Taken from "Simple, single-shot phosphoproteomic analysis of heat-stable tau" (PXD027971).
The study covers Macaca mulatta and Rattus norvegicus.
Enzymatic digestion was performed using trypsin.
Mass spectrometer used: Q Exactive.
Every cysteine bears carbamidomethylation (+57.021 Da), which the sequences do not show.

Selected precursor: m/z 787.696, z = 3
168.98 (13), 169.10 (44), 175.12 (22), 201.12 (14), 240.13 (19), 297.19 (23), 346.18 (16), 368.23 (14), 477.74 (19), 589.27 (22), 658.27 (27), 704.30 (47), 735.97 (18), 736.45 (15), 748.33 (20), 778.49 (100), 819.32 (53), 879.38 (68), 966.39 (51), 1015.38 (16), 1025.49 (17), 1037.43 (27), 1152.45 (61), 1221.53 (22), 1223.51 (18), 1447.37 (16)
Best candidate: APAKPPGSGFDLADAFDDQDNGR 0.99
Modified residues: none; Chemical formula: C101H149N29O37; Explained intensity: 56%; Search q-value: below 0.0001
Fragment ions:
168.98 13 ?
169.10 44 b2
175.12 22 y1
201.12 14 ?
240.13 19 b3
297.19 23 int(PAK)
346.18 16 y3
368.23 14 b4
477.74 19 ?
589.27 22 y5
658.27 27 ?
704.30 47 y6
735.97 18 ?
736.45 15 ?
748.33 20 ?
778.49 100 ?
819.32 53 y7
879.38 68 ?
966.39 51 y8
1015.38 16 ?
1025.49 17 b11
1037.43 27 y9
1152.45 61 y10
1221.53 22 ?
1223.51 18 y11
1447.37 16 ?